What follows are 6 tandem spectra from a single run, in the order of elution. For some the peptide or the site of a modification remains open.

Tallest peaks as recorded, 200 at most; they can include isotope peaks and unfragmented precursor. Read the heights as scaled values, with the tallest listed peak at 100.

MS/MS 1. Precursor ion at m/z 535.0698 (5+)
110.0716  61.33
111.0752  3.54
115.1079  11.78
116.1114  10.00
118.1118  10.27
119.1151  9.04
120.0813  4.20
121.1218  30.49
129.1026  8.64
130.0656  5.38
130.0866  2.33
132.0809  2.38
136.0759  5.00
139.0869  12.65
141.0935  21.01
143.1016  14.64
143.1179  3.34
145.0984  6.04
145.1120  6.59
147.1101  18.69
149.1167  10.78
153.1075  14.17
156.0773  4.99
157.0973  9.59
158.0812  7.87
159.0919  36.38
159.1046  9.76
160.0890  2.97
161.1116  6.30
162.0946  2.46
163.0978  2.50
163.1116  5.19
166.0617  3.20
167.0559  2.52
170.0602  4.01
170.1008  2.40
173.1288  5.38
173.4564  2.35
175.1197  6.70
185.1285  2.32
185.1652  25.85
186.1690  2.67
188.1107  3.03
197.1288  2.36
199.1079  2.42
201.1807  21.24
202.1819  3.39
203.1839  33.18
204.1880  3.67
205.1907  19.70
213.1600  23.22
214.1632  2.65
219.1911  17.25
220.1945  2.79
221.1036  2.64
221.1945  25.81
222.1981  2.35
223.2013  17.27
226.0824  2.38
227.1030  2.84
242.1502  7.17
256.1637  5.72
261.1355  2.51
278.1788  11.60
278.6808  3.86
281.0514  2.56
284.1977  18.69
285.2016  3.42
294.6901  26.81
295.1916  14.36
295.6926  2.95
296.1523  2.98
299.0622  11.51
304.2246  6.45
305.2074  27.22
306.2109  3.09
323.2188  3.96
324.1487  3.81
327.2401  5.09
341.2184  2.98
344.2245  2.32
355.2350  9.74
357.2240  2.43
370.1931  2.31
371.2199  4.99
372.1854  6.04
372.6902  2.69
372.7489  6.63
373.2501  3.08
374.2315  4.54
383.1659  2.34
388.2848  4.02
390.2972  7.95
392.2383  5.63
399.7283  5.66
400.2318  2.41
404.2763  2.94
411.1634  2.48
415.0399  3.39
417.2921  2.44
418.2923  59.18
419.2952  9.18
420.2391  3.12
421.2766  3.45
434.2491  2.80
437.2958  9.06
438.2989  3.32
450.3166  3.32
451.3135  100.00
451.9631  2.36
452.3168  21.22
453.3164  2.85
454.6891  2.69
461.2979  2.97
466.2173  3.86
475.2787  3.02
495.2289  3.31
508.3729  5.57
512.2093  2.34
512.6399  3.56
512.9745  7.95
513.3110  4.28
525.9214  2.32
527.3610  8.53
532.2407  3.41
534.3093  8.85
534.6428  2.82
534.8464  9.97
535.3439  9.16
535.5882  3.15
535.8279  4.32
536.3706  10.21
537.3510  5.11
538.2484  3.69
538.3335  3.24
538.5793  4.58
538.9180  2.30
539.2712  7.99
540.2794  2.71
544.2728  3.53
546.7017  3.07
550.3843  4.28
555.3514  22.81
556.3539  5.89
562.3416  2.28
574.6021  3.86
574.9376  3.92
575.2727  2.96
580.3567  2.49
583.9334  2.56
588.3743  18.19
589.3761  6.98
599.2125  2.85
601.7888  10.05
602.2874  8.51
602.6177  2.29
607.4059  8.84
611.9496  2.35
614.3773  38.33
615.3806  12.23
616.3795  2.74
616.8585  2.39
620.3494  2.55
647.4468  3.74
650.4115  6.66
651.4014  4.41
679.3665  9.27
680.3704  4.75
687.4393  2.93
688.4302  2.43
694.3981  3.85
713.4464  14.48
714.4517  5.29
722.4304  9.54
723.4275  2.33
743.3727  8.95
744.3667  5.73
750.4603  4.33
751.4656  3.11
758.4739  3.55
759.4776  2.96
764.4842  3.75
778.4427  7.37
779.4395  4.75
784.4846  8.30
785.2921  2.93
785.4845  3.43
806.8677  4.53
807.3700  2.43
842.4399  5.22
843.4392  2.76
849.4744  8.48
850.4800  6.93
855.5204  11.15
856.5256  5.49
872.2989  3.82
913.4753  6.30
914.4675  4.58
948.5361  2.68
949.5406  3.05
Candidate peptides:
1. [+304.2054]-LHWGSSDDHGSEHTVDGVK[+304.2054] (99%)
PTMs: an iTRAQ 8-plex tag on the N-terminus and an iTRAQ 8-plex tag on K19
Calculated mass: 2670.3248 Da
Termini: one end was not made by the enzyme
Residues whose order the peaks leave open: S5-D7, H9-G10, T14-V15
What each peak is: 110.0716 Imm-H, 111.0752 Imm-H isotope, 115.1079 reporter ion, 116.1114 reporter ion, 118.1118 reporter ion, 119.1151 reporter ion, 121.1218 reporter ion, 159.0919 Imm-W, 278.1788 b2++, 278.6808 b2++ isotope, 371.2199 b3++, 390.2972 a1+, 399.7283 b4++, 400.2318 b4++ isotope, 418.2923 b1+, 419.2952 b1+ isotope, 451.3135 y1+, 452.3168 y1+ isotope, 453.3164 y1+ 2nd isotope, 466.2173 b10+++, 495.2289 b11+++, 527.3610 a2+, 537.3510 b2-H2O+, 538.2484 b12+++, 538.5793 b12+++ isotope, 538.9180 b12+++ 2nd isotope, 544.2728 b7++, 550.3843 y2+, 555.3514 b2+, 556.3539 b2+ isotope, 583.9334 b13+++, 601.7888 b8++, 602.2874 b8++ isotope, 607.4059 y3+, 713.4464 a3+, 714.4517 a3+ isotope, 722.4304 y4+, 723.4275 y4+ isotope, 806.8677 b12++, 807.3700 b12++ isotope

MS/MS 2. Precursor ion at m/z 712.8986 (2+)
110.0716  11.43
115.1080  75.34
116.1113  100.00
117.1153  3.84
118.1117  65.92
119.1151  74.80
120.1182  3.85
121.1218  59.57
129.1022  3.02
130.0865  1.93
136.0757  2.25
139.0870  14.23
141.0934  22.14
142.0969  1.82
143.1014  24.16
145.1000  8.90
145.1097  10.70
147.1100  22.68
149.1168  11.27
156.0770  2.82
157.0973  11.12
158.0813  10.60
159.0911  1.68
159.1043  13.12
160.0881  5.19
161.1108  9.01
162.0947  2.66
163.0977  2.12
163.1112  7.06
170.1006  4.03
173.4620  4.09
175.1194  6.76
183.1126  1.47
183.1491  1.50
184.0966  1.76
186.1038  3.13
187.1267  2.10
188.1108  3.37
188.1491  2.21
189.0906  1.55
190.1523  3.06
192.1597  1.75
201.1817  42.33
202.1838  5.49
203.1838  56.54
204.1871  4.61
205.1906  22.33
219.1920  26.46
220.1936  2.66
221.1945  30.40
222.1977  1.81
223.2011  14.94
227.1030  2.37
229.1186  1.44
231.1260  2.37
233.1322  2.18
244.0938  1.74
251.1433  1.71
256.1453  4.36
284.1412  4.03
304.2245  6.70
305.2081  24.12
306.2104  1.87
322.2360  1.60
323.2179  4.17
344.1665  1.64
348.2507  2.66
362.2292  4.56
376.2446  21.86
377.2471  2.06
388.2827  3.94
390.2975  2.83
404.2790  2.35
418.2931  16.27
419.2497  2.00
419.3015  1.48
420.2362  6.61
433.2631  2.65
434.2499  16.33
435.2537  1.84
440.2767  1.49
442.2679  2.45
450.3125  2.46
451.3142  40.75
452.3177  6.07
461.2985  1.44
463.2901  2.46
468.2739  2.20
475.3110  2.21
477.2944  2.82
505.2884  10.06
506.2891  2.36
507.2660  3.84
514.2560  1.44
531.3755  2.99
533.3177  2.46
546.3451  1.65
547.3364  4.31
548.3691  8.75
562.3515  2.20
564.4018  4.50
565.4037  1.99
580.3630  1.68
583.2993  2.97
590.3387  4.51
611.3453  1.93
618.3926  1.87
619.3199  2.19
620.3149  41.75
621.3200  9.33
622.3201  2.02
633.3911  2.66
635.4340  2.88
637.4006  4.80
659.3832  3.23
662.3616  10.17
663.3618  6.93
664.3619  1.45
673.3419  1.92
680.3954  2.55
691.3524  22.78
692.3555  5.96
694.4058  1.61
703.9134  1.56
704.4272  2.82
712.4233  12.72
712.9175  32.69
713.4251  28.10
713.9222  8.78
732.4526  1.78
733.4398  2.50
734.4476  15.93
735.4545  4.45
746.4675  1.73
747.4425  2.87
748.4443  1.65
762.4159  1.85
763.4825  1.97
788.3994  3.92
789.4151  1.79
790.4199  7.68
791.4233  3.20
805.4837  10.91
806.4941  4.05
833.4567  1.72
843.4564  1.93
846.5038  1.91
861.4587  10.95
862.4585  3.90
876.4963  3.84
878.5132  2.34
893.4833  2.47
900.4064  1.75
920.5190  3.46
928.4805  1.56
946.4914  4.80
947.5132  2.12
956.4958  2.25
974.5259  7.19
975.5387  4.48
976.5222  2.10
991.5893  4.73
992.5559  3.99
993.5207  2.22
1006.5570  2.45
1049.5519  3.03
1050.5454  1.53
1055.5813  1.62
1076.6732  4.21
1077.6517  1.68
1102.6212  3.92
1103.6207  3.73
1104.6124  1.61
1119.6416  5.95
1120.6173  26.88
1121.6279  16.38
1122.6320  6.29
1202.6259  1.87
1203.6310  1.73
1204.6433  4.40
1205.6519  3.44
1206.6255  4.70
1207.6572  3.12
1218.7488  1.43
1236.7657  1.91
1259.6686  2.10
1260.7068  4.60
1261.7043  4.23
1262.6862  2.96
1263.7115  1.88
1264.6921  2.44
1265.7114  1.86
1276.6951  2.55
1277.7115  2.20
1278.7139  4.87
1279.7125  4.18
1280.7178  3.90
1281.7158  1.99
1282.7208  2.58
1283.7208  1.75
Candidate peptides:
1. [+304.2054]-AEDAPWK[+304.2054] (99%)
PTMs: an iTRAQ 8-plex tag on the N-terminus and an iTRAQ 8-plex tag on K7
Calculated mass: 1423.7921 Da
Source protein: Filamin A, alpha (FLNA, A0A0B8RSX6)
Taxon: Sus scrofa
Termini: one end was not made by the enzyme
Residues whose order the peaks leave open: none
What each peak is: 115.1080 reporter ion, 116.1113 reporter ion, 117.1153 reporter ion, 118.1117 reporter ion, 119.1151 reporter ion, 120.1182 reporter ion, 121.1218 reporter ion, 159.0911 Imm-W, 305.2081 intact tag, 306.2104 intact tag isotope, 348.2507 a1+, 376.2446 b1+, 377.2471 b1+ isotope, 451.3142 y1+, 452.3177 y1+ isotope, 477.2944 a2+, 505.2884 b2+, 506.2891 b2+ isotope, 620.3149 b3+, 621.3200 b3+ isotope, 622.3201 b3+ 2nd isotope, 637.4006 y2+, 663.3618 a4+, 664.3619 a4+ isotope, 673.3419 b4-H2O+, 691.3524 b4+, 692.3555 b4+ isotope, 734.4476 y3+, 735.4545 y3+ isotope, 788.3994 b5+, 805.4837 y4+, 806.4941 y4+ isotope, 920.5190 y5+, 1049.5519 y6+

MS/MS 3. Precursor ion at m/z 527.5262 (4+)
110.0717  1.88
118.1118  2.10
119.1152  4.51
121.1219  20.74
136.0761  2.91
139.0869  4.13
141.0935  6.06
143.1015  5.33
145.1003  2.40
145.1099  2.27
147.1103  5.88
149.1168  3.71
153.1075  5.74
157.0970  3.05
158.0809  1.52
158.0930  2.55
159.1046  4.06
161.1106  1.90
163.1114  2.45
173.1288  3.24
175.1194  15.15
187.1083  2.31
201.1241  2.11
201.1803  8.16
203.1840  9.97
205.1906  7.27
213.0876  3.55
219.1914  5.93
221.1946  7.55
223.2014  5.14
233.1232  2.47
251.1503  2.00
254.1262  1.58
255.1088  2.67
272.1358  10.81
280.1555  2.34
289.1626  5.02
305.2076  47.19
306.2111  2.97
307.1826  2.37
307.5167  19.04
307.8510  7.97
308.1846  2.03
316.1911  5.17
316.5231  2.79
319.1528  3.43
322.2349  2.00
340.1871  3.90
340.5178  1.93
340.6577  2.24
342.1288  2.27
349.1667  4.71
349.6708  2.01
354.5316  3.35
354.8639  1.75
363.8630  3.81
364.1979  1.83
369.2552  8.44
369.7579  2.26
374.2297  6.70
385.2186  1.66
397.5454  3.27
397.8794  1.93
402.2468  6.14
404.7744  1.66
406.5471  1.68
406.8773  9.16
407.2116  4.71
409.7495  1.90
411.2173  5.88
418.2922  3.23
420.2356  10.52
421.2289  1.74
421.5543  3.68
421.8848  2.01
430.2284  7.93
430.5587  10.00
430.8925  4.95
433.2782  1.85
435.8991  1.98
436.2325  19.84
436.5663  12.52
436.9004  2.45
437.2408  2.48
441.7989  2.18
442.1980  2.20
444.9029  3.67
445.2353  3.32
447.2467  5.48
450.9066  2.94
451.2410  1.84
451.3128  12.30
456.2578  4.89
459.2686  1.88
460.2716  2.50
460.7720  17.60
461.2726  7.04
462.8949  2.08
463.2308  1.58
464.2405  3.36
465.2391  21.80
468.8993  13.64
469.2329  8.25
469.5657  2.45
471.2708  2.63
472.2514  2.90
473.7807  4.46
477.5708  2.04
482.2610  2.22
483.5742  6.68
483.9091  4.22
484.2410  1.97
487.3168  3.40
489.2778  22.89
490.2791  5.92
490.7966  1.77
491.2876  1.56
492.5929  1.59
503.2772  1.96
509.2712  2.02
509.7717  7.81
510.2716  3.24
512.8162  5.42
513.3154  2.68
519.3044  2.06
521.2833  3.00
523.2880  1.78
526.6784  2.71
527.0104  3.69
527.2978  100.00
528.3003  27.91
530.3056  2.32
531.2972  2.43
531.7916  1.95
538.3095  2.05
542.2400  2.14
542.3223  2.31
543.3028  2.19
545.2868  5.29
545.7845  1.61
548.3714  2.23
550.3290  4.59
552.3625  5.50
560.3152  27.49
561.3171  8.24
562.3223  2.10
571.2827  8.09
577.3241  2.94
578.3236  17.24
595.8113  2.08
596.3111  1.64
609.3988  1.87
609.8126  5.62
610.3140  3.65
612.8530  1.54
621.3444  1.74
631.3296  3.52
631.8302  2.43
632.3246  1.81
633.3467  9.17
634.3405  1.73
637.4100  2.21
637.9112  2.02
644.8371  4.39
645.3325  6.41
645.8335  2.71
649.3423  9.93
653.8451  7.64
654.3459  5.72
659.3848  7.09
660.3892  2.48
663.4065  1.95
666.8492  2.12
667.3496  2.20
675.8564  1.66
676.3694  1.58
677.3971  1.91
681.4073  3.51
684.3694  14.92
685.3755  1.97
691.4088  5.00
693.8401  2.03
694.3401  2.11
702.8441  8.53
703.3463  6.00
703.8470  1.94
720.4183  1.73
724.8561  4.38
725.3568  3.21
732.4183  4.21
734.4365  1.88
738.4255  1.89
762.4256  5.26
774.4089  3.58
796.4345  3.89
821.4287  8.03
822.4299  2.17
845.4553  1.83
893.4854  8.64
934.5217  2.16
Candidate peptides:
1. [+304.2054]-K[+304.2054]ATDAEADVASLNR with a calcium ion in place of two protons (+37.947 Da); the site is not settled (90%)
What each peak is: 118.1118 reporter ion, 119.1152 reporter ion, 121.1219 reporter ion, 158.0930 y1-NH3+, 175.1194 y1+, 272.1358 y2-NH3+, 289.1626 y2+, 369.2552 b1++, 369.7579 b1++ isotope, 385.2186 y3-NH3+, 402.2468 y3+, 404.7744 b2++, 471.2708 y4-H2O+, 472.2514 y4-NH3+, 489.2778 y4+, 490.2791 y4+ isotope, 512.8162 b4++, 513.3154 b4++ isotope, 542.2400 y10++, 560.3152 y5+, 561.3171 y5+ isotope, 562.3223 y5+ 2nd isotope, 659.3848 y6+, 660.3892 y6+ isotope, 667.3496 b7++, 724.8561 b8++, 725.3568 b8++ isotope, 774.4089 y7+, 845.4553 y8+

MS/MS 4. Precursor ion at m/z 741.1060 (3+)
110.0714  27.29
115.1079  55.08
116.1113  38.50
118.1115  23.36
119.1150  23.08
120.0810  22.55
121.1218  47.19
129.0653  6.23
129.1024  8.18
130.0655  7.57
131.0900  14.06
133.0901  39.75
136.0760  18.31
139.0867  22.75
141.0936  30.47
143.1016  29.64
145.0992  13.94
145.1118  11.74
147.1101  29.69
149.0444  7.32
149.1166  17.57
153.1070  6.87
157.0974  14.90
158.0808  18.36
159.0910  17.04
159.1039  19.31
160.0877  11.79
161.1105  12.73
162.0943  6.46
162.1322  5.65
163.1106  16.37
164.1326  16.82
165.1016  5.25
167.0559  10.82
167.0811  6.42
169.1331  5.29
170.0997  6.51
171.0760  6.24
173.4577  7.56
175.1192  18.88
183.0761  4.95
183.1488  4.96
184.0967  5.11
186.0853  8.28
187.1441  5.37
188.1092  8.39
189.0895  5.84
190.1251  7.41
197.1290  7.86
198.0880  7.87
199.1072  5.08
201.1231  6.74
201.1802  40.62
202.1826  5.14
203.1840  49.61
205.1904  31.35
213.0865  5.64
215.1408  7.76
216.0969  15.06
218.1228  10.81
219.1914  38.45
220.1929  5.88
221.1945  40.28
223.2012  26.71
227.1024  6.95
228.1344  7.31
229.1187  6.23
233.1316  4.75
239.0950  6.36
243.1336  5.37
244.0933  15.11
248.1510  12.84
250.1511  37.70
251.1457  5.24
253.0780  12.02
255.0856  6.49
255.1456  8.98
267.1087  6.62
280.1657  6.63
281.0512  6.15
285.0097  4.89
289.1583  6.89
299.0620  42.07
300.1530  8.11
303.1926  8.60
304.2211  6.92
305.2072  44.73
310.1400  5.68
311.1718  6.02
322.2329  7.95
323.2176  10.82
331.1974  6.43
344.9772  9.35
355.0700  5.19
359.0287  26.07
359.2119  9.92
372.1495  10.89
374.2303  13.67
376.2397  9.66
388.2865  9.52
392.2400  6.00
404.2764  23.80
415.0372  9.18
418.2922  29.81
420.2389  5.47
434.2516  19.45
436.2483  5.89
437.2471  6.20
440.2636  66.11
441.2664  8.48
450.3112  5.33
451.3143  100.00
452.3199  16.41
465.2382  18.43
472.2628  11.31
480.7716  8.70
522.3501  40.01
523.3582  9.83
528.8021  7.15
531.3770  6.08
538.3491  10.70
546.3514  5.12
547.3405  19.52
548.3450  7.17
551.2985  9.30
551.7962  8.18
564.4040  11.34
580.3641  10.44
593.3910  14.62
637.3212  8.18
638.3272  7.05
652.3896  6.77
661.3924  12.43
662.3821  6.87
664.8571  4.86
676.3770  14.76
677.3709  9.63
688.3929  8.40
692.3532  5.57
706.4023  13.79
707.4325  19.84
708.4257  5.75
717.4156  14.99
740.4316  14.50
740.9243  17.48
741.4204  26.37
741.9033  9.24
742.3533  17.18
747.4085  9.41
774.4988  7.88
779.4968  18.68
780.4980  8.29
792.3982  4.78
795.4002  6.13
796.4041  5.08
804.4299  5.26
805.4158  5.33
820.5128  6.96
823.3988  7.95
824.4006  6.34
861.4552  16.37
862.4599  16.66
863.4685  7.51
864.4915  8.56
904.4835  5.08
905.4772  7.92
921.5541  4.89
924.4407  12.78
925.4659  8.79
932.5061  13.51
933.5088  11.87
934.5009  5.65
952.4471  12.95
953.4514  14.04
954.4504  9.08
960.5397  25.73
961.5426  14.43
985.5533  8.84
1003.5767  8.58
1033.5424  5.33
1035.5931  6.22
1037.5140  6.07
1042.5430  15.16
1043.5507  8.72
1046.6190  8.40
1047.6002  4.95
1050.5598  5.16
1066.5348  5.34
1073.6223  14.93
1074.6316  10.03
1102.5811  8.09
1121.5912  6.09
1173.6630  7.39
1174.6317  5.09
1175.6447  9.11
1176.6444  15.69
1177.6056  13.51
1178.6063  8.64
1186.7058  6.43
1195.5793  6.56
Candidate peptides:
1. K[+304.2054]NNLGELINTLNAAK[+304.2054] (90%)
PTMs: an iTRAQ 8-plex tag on K1 and an iTRAQ 8-plex tag on K15
Calculated mass: 2220.3051 Da
Residues whose order the peaks leave open: K1-N2, L4-E6
What each peak is: 115.1079 reporter ion, 116.1113 reporter ion, 118.1115 reporter ion, 119.1150 reporter ion, 121.1218 reporter ion, 331.1974 b3++, 451.3143 y1+, 452.3199 y1+ isotope, 472.2628 b6-NH3++, 480.7716 b6++, 522.3501 y2+, 523.3582 y2+ isotope, 528.8021 b7-NH3++, 547.3405 b2+, 548.3450 b2+ isotope, 593.3910 y3+, 661.3924 b3+, 707.4325 y4+, 820.5128 y5+, 921.5541 y6+, 960.5397 b6+, 961.5426 b6+ isotope, 1035.5931 y7+, 1073.6223 b7+, 1074.6316 b7+ isotope, 1186.7058 b8+

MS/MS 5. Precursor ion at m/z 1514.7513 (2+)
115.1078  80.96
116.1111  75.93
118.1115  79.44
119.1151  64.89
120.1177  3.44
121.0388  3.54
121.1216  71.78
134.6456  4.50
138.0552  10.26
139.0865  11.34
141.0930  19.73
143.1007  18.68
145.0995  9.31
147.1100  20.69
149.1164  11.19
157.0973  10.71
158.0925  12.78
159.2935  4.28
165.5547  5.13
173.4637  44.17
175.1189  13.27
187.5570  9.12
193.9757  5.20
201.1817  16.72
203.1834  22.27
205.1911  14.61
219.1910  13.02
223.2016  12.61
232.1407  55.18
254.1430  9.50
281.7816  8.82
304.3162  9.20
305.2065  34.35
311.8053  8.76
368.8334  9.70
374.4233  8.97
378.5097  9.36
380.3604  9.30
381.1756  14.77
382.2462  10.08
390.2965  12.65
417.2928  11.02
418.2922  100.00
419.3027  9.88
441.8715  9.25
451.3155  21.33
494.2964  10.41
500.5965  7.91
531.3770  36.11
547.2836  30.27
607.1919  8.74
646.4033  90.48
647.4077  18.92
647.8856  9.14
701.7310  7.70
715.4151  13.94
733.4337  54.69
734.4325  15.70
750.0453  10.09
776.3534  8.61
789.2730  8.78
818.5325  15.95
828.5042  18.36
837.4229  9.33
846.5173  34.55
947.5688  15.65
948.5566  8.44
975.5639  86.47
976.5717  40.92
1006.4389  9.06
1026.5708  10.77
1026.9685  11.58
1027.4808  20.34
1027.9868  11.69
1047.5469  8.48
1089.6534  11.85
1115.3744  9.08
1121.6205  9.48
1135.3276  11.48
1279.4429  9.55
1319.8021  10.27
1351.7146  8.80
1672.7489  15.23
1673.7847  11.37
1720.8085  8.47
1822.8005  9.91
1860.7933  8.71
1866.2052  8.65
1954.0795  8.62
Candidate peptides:
1. [+304.2054]-LLDSLEPPGEPGPSTNITENDTVDGR as its M+1 isotope (90%)
PTMs: an iTRAQ 8-plex tag on the N-terminus
Calculated mass: 3026.4987 Da
Residues whose order the peaks leave open: P7-E10, P11-I17, T18-E19, N20-D21, T22-D24
What each peak is: 115.1078 reporter ion, 116.1111 reporter ion, 118.1115 reporter ion, 119.1151 reporter ion, 120.1177 reporter ion, 121.1216 reporter ion, 158.0925 y1-NH3+, 175.1189 y1+, 232.1407 y2+, 381.1756 internal-EPPG, 390.2965 a1+, 418.2922 b1+, 531.3770 b2+, 547.2836 y5+, 646.4033 b3+, 647.4077 b3+ isotope, 715.4151 b4-H2O+, 733.4337 b4+, 734.4325 b4+ isotope, 776.3534 y7+, 828.5042 b5-H2O+, 846.5173 b5+, 947.5688 a6+, 975.5639 b6+, 976.5717 b6+ isotope, 1006.4389 y9+, 1026.9685 y20++, 1672.7489 y16+

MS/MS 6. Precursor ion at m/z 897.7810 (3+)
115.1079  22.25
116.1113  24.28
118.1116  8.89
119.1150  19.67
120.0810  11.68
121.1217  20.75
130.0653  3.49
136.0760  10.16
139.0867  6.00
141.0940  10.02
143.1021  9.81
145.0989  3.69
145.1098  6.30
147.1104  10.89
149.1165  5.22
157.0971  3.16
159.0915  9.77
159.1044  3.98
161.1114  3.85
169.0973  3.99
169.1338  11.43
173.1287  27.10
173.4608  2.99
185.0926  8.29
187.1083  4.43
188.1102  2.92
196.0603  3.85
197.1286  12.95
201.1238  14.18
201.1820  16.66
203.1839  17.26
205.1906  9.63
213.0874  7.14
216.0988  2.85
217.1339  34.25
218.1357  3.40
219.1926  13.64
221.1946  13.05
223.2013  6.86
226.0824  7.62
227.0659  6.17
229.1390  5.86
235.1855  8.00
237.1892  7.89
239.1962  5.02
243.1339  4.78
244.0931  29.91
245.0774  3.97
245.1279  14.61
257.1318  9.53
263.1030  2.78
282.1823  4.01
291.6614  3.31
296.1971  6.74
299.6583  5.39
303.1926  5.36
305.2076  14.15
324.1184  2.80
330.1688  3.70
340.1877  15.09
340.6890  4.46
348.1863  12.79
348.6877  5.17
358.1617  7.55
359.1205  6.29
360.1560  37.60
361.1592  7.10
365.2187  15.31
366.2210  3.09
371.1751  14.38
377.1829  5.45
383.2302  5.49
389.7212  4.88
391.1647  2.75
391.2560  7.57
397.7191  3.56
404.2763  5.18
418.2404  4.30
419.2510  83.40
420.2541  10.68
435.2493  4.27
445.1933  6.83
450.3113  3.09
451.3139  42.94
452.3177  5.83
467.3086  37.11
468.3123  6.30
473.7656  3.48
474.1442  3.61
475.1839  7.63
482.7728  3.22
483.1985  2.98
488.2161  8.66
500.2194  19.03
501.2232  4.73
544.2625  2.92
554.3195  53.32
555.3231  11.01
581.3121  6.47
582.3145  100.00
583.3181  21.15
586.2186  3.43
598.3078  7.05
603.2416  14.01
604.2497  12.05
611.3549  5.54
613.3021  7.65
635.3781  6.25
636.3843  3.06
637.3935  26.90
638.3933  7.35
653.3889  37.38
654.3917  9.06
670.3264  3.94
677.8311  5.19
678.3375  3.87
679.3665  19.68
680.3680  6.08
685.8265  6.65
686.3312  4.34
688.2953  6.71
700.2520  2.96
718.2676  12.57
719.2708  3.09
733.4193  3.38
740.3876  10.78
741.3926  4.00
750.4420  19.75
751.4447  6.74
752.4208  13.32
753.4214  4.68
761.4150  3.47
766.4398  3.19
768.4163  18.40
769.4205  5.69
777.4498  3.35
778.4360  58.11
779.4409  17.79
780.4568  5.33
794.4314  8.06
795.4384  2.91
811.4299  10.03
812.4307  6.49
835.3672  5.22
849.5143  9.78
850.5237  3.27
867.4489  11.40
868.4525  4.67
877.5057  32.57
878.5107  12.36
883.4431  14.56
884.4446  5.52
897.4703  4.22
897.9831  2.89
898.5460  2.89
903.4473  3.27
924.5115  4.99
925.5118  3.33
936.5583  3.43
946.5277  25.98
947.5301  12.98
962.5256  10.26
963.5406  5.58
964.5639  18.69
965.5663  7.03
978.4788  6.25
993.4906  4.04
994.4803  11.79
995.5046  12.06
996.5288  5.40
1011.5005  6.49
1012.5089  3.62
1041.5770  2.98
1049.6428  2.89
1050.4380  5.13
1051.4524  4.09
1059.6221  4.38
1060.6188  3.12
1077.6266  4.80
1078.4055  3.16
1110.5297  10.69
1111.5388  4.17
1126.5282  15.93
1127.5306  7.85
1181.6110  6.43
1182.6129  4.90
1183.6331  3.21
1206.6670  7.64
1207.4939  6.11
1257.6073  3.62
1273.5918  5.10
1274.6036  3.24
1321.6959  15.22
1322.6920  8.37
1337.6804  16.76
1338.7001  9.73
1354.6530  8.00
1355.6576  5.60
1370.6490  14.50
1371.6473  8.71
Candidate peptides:
1. [+304.2054]-NYPVVSIEDPFDQDDW[+15.9949]K[+304.2054] (75%)
What each peak is: 115.1079 reporter ion, 116.1113 reporter ion, 118.1116 reporter ion, 119.1150 reporter ion, 121.1217 reporter ion, 136.0760 Imm-Y, 159.0915 Imm-W, 169.0973 internal-VS-H2O, 169.1338 internal-PV-CO, 173.1287 internal-SI-CO, 185.0926 internal-DP-CO, 187.1083 internal-VS, 197.1286 internal-PV, 201.1238 internal-SI, 213.0874 internal-DP, 216.0988 internal-DQ-CO, 217.1339 internal-PF-CO, 218.1357 internal-PF-CO isotope, 227.0659 internal-ED-H2O, 243.1339 internal-IE, 244.0931 internal-DQ, 245.0774 internal-ED, 245.1279 internal-PF, 263.1030 internal-FD, 296.1971 internal-PVV, 358.1617 internal-IED, 359.1205 internal-DQD, 360.1560 internal-DPF, 361.1592 internal-DPF isotope, 383.2302 internal-PVVS, 391.2560 a1+, 419.2510 b1+, 420.2541 b1+ isotope, 445.1933 internal-SIED, 451.3139 y1+, 452.3177 y1+ isotope, 474.1442 internal-DQDD, 475.1839 internal-DPFD, 554.3195 a2+, 555.3231 a2+ isotope, 582.3145 b2+, 583.3181 b2+ isotope, 603.2416 internal-PFDQD, 635.3781 y2-H2O+, 636.3843 y2-H2O+ isotope, 653.3889 y2+, 654.3917 y2+ isotope, 679.3665 b3+, 680.3680 b3+ isotope, 685.8265 y8++, 686.3312 y8++ isotope, 718.2676 internal-PFDQDD, 719.2708 internal-PFDQDD isotope, 750.4420 a4+, 751.4447 a4+ isotope, 761.4150 b4-NH3+, 768.4163 y3+, 769.4205 y3+ isotope, 778.4360 b4+, 779.4409 b4+ isotope, 849.5143 a5+, 850.5237 a5+ isotope, 877.5057 b5+, 878.5107 b5+ isotope, 883.4431 y4+, 884.4446 y4+ isotope, 946.5277 b6-H2O+, 947.5301 b6-H2O+ isotope, 993.4906 y5-H2O+, 994.4803 y5-NH3+, 1011.5005 y5+, 1012.5089 y5+ isotope, 1077.6266 b7+, 1126.5282 y6+, 1127.5306 y6+ isotope, 1206.6670 b8+, 1273.5918 y7+, 1274.6036 y7+ isotope, 1321.6959 b9+, 1322.6920 b9+ isotope, 1370.6490 y8+, 1371.6473 y8+ isotope

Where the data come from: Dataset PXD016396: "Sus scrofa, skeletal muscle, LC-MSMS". The sample was sourced from Sus scrofa domesticus. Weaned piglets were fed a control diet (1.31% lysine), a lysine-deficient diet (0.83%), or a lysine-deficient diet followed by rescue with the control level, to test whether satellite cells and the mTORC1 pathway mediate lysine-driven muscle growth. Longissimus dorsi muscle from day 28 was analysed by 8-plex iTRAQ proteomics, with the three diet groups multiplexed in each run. Conditions of this sample: run type: fraction series; strain: Duroc x Landrace x Large White crossbred; material: longissimus dorsi skeletal muscle; multiplexed diets: control (1.31% lysine), lysine deficiency (0.83% lysine), lysine rescue, pooled reference; fraction: 8. Enzymatic digestion was performed using trypsin. The measurements used Orbitrap Fusion as the mass spectrometer and HCD for fragmentation.